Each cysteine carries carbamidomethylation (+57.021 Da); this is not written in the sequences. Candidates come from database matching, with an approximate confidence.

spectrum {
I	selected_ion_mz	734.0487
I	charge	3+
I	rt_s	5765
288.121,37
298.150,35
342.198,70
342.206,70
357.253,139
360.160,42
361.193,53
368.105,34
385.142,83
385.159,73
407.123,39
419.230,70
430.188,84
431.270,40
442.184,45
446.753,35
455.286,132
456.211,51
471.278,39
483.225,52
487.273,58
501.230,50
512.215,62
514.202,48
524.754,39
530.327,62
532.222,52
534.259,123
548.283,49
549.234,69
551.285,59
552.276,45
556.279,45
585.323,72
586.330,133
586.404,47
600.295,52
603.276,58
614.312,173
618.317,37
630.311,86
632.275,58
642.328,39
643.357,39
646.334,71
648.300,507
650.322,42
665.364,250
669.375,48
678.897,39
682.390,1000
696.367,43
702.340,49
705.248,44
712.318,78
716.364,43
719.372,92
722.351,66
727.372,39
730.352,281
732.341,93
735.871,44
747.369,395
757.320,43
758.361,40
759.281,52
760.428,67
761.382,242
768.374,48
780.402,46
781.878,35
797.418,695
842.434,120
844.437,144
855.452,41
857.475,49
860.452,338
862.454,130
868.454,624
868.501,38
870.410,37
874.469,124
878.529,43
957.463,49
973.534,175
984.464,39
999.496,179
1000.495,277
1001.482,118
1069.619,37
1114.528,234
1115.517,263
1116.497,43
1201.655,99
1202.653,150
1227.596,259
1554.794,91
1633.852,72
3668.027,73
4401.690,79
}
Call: VNDTAFVIIIDMADPNNPIK [0.99]
PTMs: none
Monoisotopic mass: 2199.1246 Da
Matched intensity: 54%
Backbone bonds with an ion: 12 of 19
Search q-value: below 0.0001
Order taken from the database: V1-T4, P15-N17, P18-K20
What each peak is: 682.390 (y6), 797.418 (y7), 868.454 (y8), 648.300 (b6), 747.369 (b7), 860.452 (b8), 730.352 (b7-NH3), 1227.596 (y11), 665.364 (y6-NH3), 1114.528 (y10), 999.496 (y9), 973.534 (b9), 614.312 (y11^2+), 357.253 (y3), 455.286 (IIID internal), 842.434 (b8-H2O), 1201.655 (b11), 719.372 (a7), 430.188 (b4), 419.230 (TAFV internal), 483.225 (b5-H2O), 501.230 (b5), 780.402 (y7-NH3), 360.160 (IDM internal), 288.121 (DTA internal)

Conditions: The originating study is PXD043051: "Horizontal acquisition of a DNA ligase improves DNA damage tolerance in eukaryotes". The sample was prepared from Adineta vaga. Sample conditions: material: whole animal soluble protein extract. The proteins had been digested by trypsin. The mass spectrometer was timsTOF Pro.